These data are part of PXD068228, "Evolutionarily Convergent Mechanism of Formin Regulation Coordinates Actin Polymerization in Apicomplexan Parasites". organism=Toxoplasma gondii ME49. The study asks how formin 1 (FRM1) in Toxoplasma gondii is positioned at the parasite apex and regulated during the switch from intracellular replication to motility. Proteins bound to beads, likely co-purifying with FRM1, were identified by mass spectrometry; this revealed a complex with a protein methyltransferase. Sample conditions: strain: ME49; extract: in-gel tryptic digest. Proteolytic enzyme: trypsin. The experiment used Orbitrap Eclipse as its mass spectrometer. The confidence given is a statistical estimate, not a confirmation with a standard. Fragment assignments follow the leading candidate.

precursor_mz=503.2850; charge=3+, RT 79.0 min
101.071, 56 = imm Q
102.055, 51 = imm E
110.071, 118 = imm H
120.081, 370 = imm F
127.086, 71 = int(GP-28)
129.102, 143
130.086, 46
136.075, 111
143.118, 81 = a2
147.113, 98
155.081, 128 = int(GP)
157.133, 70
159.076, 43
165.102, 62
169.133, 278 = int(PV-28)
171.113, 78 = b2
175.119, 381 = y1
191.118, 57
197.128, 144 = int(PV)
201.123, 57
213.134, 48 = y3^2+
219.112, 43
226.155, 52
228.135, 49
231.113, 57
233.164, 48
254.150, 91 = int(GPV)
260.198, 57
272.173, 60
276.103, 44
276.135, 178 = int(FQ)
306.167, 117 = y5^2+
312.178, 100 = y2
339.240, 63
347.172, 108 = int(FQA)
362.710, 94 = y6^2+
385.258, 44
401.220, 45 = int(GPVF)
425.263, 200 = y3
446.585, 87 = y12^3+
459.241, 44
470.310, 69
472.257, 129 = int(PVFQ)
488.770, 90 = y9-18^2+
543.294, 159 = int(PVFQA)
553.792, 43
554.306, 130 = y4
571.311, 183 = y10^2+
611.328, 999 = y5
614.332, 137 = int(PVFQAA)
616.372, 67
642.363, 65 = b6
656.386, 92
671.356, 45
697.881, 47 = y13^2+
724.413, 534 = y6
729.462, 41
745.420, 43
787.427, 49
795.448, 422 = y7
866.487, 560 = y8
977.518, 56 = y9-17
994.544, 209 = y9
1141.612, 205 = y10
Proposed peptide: LGPVFQAALGELHR
Assignment confidence: 99%
Could also be: n/a
Elemental formula: C69H110N20O18
Theoretical neutral mass: 1506.8307 Da
Error: +1.6 ppm
Share of listed intensity explained: 80%
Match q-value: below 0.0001
From protein: COG complex component COG2 C-terminal domain-containing protein (TGME49_273580, S8F590)
Position in protein: 1164-1177
Order not fixed by the main ion series: P3-V4